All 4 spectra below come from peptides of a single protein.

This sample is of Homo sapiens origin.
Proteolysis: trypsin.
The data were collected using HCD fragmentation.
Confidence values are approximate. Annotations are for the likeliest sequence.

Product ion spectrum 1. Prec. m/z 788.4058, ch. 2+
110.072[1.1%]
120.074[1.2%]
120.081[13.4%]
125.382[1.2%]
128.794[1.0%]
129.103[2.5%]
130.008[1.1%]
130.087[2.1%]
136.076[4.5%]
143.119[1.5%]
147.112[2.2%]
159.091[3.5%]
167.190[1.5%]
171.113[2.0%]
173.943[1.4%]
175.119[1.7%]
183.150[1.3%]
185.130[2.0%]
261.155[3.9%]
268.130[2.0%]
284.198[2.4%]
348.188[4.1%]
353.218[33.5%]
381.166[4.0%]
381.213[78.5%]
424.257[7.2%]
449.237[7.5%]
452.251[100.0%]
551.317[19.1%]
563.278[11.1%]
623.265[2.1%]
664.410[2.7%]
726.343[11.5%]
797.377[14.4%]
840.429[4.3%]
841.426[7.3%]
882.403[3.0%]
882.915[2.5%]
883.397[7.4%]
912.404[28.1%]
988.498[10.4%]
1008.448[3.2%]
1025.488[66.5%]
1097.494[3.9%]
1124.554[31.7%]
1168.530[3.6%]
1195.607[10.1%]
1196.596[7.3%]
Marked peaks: 147.112 [y1 +K]; 261.155 [y2 +N]; 348.188 [y3 +S]; 449.237 [y4 +T]; 563.278 [y5 +N]; 726.343 [y6 +Y]; 797.377 [y7 +A]; 912.404 [y8 +D]; 1025.488 [y9 +I]; 1124.554 [y10 +V]; 1195.607 [y11 +A]; 268.130 [b3 +[Gln->pyro-Glu]-QGV]; 381.213 [b4 +L]; 452.251 [b5 +A]; 551.317 [b6 +V]; 664.410 [b7 +I]; 129.103 [y1-18]; 130.087 [y1-17]; 353.218 [a4]; 424.257 [a5]; 143.119 [internal AV-28]; 171.113 [internal AV]; 185.130 [internal LA]; 284.198 [internal VLA]; 136.076 [immonium Y]
Match: [Gln->pyro-Glu]-QGVLAVIDAYNTSNK
Est. probability: 0.99

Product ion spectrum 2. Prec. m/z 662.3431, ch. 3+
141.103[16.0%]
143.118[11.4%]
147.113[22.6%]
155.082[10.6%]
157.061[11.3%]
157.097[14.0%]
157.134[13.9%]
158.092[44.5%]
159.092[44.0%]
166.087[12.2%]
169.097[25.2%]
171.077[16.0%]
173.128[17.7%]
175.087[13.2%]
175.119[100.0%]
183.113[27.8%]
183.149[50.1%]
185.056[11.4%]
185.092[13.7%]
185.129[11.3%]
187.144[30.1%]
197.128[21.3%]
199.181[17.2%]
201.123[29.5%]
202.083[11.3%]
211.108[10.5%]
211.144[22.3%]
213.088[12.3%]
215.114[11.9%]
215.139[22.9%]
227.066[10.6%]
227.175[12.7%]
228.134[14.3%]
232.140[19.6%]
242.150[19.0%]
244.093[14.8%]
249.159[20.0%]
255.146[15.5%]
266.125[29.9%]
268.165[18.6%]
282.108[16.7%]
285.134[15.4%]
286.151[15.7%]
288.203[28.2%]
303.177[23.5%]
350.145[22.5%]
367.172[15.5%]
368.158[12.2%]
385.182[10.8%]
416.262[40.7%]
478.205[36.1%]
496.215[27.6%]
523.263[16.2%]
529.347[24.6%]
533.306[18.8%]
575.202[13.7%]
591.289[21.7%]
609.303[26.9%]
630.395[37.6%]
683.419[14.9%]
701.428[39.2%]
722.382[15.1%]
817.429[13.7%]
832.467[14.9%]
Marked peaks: 175.119 [y1 +R]; 232.140 [y2 +G]; 303.177 [y3 +A]; 416.262 [y4 +L]; 529.347 [y5 +L]; 630.395 [y6 +T]; 701.428 [y7 +A]; 832.467 [y8 +M]; 368.158 [b3 +ETH]; 496.215 [b4 +Q]; 609.303 [b5 +L]; 722.382 [b6 +L]; 158.092 [y1-17]; 215.114 [y2-17]; 286.151 [y3-17]; 683.419 [y7-18]; 213.088 [b2-18]; 350.145 [b3-18]; 478.205 [b4-18]; 591.289 [b5-18]; 157.134 [internal LA-28]; 185.129 [internal LA]; 187.144 [internal TL-28]; 197.128 [internal TL-18]; 199.181 [internal LL-28]; 215.139 [internal TL]; 227.175 [internal LL]; 242.150 [internal QL]; 244.093 [internal QD]; 266.125 [internal HQ]; 367.172 [internal THQ]
Match: ETHQLLQDSTMATLLAGR
Est. probability: 0.99

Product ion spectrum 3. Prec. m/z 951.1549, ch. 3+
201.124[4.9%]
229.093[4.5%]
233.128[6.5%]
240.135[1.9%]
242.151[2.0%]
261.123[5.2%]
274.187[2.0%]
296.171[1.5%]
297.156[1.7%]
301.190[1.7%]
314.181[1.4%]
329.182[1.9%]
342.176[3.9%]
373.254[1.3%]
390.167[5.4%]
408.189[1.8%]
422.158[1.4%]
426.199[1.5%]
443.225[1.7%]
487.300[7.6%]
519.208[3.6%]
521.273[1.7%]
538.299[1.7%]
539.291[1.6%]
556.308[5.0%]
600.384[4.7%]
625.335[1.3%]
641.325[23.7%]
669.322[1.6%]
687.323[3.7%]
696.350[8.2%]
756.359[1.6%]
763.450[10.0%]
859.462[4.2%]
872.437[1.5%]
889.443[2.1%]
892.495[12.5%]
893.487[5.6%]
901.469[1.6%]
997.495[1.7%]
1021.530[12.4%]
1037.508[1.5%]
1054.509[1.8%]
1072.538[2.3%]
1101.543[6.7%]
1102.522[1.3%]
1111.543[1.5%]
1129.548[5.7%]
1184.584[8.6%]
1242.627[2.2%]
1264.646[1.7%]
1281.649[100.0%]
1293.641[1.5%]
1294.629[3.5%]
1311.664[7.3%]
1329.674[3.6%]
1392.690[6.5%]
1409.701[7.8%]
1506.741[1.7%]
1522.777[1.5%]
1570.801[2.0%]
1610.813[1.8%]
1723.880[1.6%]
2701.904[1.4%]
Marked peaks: 274.187 [y2 +VR]; 373.254 [y3 +V]; 487.300 [y4 +N]; 600.384 [y5 +L]; 763.450 [y6 +Y]; 892.495 [y7 +E]; 1021.530 [y8 +E]; 1184.584 [y9 +Y]; 1281.649 [y10 +P]; 641.325 [y10^2]; 1409.701 [y11 +Q]; 1522.777 [y12 +L]; 229.093 [b3 +GNG]; 342.176 [b4 +L]; 443.225 [b5 +T]; 556.308 [b6 +L]; 872.437 [b9 +STQ]; 1072.538 [b11 +AE]; 1129.548 [b12 +G]; 1242.627 [b13 +L]; 1329.674 [b14 +S]; 1570.801 [b16 +LQ]; 1392.690 [y11-17]; 696.350 [y11-18^2]; 426.199 [b5-17]; 538.299 [b6-18]; 539.291 [b6-17]; 625.335 [b7-18]; 1054.509 [b11-18]; 1111.543 [b12-18]; 1311.664 [b14-18]; 314.181 [a4]; 201.124 [internal LS]; 233.128 [internal PY-28]; 242.151 [internal LQ]; 261.123 [internal PY]; 329.182 [internal SLQ]; 390.167 [internal PYE]; 422.158 [internal YEE]; 519.208 [internal PYEE]
Match: GNGLTLSTQAEGLSLQPYEEYLNVVR
Est. probability: 0.99

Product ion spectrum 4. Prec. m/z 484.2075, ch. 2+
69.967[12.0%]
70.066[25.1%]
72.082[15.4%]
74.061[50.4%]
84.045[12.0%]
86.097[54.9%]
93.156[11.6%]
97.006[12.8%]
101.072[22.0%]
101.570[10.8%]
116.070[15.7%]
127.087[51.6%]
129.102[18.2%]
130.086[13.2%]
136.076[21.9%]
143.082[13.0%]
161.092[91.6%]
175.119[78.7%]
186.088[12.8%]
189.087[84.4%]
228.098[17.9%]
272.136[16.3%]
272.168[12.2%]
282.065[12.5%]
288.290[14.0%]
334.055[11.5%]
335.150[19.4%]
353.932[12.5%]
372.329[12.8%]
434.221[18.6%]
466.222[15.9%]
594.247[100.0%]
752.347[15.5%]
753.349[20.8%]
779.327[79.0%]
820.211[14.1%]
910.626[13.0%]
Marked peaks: 175.119 [y1 +R]; 335.150 [y2 +C[Carbamidomethyl]]; 434.221 [y3 +V]; 594.247 [y4 +C[Carbamidomethyl]]; 779.327 [y6 +GQ]; 189.087 [b2 +TS]; 228.098 [b3-18]; 74.061 [a1]; 161.092 [a2]; 186.088 [internal GQ]; 72.082 [immonium V]; 84.045 [immonium Q-17]; 101.072 [immonium Q]
Match: TSGQC[Carbamidomethyl]VC[Carbamidomethyl]R
Est. probability: 0.99

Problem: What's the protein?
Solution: Laminin subunit alpha-1 (LAMA1, P25391).